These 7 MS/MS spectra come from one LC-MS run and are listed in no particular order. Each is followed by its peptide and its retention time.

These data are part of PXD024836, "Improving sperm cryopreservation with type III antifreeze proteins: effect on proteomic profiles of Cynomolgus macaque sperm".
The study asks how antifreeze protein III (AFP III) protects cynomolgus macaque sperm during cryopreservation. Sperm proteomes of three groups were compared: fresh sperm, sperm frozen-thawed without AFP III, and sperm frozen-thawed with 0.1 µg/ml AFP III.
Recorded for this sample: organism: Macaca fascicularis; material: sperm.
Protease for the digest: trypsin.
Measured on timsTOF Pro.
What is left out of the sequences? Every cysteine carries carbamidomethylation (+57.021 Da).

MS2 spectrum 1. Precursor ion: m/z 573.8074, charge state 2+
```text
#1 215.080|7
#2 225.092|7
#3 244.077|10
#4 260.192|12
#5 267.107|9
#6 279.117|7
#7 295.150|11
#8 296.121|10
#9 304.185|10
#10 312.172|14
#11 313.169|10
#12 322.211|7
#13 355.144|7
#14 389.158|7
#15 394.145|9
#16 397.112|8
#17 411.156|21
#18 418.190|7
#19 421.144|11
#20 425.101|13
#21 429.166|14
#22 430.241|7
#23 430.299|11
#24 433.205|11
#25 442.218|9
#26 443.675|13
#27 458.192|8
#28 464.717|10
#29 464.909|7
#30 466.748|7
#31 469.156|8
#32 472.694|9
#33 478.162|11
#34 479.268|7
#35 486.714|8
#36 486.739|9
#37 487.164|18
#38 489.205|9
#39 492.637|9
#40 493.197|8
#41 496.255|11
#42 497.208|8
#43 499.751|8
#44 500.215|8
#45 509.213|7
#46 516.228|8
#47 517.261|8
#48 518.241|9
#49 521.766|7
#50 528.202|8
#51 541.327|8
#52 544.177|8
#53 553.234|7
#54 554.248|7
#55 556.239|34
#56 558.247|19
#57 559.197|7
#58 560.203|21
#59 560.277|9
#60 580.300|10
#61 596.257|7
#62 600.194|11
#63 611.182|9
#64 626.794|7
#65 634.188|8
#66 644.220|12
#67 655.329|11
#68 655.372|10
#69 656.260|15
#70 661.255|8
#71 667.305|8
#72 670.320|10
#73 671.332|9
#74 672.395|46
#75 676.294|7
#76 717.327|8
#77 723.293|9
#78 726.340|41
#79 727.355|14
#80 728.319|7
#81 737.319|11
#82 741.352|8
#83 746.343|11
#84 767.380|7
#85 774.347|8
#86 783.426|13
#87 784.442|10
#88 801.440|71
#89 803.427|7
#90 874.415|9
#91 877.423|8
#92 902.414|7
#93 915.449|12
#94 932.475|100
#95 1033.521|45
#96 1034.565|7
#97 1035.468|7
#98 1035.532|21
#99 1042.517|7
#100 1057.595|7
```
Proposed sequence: ITMENQGILK (99%)
Peak assignments:
mz,ion
932.475,y8
801.440,y7
672.395,y6
1033.521,y9
429.166,internal-ENQG
783.426,y7-H2O
260.192,y2
915.449,y8-NH3
746.343,a7
430.299,y4
655.372,y6-NH3
717.327,b6
774.347,b7
541.327,y5-NH3
517.261,y9++
466.748,y8++
RT: 23.8 min

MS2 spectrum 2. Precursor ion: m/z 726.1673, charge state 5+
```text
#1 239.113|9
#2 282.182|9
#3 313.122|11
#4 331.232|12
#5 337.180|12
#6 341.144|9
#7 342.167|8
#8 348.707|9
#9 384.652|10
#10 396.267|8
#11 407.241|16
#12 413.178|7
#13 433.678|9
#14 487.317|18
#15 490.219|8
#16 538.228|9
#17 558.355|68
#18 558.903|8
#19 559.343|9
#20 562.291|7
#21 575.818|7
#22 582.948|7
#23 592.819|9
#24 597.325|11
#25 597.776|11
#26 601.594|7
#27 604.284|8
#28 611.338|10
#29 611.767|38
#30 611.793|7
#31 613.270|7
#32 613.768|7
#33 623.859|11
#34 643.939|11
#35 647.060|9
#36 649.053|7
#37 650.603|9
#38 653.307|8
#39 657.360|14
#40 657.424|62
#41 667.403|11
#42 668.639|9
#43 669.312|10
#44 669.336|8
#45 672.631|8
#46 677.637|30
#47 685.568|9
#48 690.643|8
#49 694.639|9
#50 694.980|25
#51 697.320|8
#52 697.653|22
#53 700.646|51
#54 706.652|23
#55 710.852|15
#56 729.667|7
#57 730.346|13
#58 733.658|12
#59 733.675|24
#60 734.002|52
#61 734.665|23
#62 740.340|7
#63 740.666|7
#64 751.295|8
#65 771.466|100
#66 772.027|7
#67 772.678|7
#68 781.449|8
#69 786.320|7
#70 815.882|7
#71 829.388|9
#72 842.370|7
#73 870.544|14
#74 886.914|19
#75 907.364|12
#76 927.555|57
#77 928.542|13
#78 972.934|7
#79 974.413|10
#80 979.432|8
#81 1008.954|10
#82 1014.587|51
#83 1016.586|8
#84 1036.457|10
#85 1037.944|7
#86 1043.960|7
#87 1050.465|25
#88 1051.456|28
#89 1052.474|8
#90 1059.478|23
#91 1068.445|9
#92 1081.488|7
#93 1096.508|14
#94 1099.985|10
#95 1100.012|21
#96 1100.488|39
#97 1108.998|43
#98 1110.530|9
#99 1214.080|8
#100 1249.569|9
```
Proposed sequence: LGVHSTSCHGWIIGEHGDSSVPLWSGVNVAGVALK (99%)
Peak assignments:
mz,ion
771.466,y8
558.355,y6
657.424,y7
927.555,y10
1014.587,y11
1108.998,b21++
611.767,b11++
677.637,b19+++
1050.465,b20-H2O++
1059.478,b20++
706.652,b20+++
1100.012,b21-H2O++
487.317,y5
407.241,b4
870.544,y9
331.232,y3
1036.457,b10
490.219,b9++
1214.080,b23++
979.432,b9
842.370,b8
772.027,b22+++
413.178,internal-HSTS
RT: 60.8 min

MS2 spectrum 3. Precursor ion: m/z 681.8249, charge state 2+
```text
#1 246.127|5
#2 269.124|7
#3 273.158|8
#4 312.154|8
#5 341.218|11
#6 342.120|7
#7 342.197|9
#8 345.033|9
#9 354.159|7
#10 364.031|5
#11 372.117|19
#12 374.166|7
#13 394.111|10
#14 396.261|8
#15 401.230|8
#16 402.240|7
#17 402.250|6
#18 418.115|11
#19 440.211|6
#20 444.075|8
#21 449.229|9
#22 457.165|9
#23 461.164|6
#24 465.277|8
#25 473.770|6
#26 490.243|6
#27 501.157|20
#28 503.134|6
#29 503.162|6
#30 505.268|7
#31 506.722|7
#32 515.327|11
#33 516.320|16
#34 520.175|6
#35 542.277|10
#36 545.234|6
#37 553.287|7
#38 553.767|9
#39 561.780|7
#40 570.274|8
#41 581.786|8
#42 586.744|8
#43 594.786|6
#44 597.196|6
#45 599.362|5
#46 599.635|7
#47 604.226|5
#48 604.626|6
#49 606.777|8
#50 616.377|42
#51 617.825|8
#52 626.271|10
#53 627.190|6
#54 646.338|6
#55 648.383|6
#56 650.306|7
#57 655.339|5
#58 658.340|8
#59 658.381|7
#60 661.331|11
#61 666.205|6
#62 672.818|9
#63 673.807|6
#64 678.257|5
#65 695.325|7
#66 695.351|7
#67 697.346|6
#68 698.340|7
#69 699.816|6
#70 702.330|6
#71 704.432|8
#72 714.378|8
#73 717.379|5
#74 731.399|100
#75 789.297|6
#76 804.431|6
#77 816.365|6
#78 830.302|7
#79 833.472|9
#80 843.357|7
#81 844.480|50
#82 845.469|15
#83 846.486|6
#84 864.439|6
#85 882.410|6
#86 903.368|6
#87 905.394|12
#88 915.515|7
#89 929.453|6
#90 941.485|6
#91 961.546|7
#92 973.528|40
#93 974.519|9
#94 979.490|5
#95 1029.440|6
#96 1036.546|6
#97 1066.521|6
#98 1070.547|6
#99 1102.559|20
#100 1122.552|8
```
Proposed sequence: EMEELDTLNIR (99%)
Peak assignments:
mz,ion
731.399,y6
844.480,y7
616.377,y5
973.528,y8
501.157,b4-H2O
1102.559,y9
372.117,b3-H2O
515.327,y4
341.218,internal-LNI
672.818,parent-H2O++
714.378,y6-NH3
830.302,b7-H2O
402.250,y3
599.362,y5-NH3
RT: 41.8 min

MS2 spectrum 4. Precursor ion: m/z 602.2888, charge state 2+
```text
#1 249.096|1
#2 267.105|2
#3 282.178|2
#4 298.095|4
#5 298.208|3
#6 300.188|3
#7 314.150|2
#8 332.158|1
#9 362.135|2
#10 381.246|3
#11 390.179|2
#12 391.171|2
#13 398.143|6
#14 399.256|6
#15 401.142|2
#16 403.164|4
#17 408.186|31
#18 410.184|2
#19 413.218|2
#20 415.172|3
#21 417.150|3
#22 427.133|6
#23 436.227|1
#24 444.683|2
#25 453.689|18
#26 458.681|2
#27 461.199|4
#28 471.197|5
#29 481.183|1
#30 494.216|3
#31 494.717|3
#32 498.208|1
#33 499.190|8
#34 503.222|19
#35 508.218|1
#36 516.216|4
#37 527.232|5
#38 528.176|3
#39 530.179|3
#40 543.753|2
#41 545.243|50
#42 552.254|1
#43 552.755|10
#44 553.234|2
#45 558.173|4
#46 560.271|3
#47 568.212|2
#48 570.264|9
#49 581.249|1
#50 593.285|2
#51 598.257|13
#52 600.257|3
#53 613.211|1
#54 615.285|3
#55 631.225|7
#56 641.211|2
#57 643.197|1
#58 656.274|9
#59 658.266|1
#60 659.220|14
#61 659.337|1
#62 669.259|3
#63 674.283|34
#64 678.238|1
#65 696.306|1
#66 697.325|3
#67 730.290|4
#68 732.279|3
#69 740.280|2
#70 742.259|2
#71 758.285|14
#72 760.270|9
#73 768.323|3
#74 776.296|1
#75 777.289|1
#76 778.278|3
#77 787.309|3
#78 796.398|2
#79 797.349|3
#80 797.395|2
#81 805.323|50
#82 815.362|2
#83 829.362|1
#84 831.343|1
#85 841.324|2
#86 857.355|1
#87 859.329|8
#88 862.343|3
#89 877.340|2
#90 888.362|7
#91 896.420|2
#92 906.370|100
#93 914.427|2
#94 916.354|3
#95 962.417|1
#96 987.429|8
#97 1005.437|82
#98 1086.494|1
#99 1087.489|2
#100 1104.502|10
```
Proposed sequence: VVVTMEHCTK (99%)
Peak assignments:
mz,ion
906.370,y7
1005.437,y8
805.323,y6
545.243,y4
674.283,y5
408.186,y3
503.222,y8++
453.689,y7++
1104.502,y9
552.755,y9++
656.274,y5-H2O
987.429,y8-H2O
499.190,internal-TMEH
888.362,y7-H2O
399.256,b4
427.133,internal-EHC
398.143,internal-MEH
527.232,y4-H2O
461.199,internal-VTME
558.173,internal-MEHC
298.095,internal-HC
403.164,y6++
381.246,b4-H2O
494.717,y8-H2O++ M+1
494.216,y8-H2O++
787.309,y6-H2O
300.188,internal-VVT
298.208,b3
282.178,internal-VVT-H2O
314.150,internal-VTM-H2O
267.105,internal-EH
444.683,y7-H2O++
543.753,y9-H2O++
593.285,parent-H2O++
362.135,internal-TME
390.179,y3-H2O
797.395,b7 M+1
796.398,b7
332.158,internal-VTM
249.096,internal-EH-H2O
659.337,b6
1086.494,y9-H2O
RT: 6.3 min

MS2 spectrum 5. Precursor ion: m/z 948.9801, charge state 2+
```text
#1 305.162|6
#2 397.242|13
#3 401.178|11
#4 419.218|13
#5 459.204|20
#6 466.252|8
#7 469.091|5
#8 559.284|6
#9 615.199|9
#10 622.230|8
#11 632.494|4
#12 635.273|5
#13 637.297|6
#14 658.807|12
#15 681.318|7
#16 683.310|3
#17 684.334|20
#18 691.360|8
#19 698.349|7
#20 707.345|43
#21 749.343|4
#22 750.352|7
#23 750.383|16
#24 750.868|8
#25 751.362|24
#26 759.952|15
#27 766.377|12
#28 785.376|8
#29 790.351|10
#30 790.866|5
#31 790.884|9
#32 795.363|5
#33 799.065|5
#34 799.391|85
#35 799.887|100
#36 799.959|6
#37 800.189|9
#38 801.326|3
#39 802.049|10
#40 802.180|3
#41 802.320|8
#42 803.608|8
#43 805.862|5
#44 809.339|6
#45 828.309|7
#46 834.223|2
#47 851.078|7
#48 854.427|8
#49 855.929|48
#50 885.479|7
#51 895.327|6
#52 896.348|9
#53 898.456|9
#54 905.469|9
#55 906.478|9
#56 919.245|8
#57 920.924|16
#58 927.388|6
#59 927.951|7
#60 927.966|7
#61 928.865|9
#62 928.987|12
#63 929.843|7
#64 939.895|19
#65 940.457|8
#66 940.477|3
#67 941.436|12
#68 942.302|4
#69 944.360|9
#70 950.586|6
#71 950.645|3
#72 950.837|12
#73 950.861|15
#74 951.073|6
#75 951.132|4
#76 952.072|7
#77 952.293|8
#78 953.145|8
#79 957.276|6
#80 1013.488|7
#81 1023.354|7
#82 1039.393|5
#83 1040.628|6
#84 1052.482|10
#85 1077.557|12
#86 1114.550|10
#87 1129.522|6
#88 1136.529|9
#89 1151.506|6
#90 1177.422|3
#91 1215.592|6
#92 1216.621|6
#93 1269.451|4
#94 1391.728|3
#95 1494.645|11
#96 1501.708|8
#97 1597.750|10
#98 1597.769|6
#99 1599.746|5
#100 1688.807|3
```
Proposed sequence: SVIPSPTTTDLTHQNTGK (99%)
Peak assignments:
mz,ion
799.887,y15++ M+1
799.391,y15++
855.929,y16++
707.345,y13++
684.334,y6
397.242,b4
419.218,y4
1114.550,y10
790.884,y15-NH3++
905.469,y17++
898.456,y8
785.376,y7
750.868,y14++
1013.488,y9
698.349,y13-H2O++
1597.769,y15
1215.592,y11
940.477,parent-NH3++
RT: 24.9 min

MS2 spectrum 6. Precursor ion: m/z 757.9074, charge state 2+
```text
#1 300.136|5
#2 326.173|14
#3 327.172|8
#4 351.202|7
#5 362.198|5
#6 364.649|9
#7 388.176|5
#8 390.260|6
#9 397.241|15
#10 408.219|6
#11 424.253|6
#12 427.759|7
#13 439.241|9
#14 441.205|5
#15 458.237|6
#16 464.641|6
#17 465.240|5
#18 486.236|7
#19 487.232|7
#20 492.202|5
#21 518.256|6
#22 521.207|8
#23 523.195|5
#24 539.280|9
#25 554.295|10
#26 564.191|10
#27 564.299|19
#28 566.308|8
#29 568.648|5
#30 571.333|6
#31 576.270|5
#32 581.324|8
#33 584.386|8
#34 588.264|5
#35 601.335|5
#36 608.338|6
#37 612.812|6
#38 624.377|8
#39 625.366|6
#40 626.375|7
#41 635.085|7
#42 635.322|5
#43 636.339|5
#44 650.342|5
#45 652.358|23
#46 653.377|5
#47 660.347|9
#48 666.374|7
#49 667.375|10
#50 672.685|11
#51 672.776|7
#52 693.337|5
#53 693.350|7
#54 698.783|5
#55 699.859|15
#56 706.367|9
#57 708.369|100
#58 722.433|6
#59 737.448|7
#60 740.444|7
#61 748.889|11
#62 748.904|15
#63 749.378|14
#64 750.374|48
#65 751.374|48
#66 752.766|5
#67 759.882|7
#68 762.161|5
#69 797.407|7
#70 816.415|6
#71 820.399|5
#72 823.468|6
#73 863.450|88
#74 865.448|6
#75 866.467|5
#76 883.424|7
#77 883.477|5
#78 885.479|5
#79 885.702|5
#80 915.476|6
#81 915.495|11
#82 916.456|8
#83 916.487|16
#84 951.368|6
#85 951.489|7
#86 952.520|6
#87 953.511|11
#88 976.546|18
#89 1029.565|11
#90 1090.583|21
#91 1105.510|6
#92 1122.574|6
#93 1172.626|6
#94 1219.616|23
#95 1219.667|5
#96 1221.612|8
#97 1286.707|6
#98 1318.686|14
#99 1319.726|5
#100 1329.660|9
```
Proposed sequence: VPVENILGEVGGGFK (99%)
Peak assignments:
mz,ion
708.369,y14++
863.450,y9
750.374,y8
652.358,b6
1219.616,y12
1090.583,y11
564.299,y6
976.546,y10
748.904,parent-H2O++
699.859,y14-NH3++
1318.686,y13
749.378,parent-NH3++
539.280,b5
1221.612,b13
693.350,y7
951.489,b9
351.202,y3
666.374,internal-PVENIL
408.219,y4
465.240,y5
635.322,b6-NH3
RT: 59.9 min

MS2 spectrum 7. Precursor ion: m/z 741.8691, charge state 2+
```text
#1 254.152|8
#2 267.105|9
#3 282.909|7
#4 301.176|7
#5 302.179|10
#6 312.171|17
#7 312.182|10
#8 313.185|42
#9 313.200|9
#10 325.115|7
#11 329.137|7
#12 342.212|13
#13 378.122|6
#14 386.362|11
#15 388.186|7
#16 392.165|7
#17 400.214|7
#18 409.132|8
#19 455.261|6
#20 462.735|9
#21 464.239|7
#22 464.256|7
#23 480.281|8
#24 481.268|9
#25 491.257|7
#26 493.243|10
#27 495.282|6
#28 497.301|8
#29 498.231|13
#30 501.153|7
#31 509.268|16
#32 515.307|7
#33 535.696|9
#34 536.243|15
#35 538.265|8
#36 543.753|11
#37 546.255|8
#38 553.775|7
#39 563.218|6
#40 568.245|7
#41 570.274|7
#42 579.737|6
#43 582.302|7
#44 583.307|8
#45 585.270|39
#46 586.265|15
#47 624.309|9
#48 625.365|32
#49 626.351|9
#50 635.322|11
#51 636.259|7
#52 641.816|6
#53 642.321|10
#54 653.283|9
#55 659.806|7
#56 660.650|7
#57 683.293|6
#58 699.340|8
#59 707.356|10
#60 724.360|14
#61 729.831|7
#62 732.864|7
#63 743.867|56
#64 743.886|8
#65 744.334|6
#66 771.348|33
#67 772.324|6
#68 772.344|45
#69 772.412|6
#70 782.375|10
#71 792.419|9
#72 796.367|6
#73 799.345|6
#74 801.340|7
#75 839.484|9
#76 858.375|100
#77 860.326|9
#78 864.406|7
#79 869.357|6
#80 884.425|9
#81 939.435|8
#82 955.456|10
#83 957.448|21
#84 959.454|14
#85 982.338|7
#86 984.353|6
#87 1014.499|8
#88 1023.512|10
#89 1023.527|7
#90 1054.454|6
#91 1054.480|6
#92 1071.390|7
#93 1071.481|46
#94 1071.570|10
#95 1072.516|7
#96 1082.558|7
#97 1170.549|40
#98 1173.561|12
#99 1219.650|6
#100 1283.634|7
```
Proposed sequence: AQIVNVSWSADHR (99%)
Peak assignments:
mz,ion
858.375,y7
1071.481,y9
313.185,b3
1170.549,y10
585.270,y5
771.348,y6
625.365,b6
957.448,y8
509.268,b5-NH3
536.243,y9++
498.231,y4
312.182,y2
642.321,y11++
939.435,y8-H2O
568.245,y5-NH3
732.864,parent-H2O++
400.214,internal-VNVS
1283.634,y11
455.261,internal-QIVN
1054.480,y9-NH3
RT: 24.2 min